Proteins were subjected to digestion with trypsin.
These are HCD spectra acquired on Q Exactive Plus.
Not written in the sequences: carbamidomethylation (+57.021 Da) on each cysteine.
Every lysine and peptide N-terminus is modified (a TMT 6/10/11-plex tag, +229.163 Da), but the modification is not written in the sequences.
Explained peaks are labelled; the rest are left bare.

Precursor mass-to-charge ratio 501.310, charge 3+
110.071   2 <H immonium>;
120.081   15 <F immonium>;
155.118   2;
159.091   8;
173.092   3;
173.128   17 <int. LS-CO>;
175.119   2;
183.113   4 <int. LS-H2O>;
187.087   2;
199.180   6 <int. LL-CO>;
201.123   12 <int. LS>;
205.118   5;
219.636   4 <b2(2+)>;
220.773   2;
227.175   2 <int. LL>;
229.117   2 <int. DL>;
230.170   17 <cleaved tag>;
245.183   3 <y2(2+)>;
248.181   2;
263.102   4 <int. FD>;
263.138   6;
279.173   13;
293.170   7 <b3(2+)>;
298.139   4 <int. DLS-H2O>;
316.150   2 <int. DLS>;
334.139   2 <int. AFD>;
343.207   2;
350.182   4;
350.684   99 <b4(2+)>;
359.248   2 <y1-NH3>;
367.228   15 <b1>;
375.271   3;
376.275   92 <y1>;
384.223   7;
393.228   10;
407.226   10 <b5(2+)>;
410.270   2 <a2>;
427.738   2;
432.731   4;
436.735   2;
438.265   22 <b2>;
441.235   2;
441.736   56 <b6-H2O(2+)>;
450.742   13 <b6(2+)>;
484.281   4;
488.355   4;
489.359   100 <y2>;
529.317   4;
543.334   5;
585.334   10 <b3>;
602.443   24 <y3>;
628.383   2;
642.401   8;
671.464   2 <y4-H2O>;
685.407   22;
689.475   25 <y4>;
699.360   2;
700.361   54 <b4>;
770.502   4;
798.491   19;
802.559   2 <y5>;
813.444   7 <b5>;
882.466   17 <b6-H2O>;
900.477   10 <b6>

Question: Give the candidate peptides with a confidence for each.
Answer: HAFDLSLLK, probability 0.99

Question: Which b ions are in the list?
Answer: b1, b2, b3, b4, b5 and b6.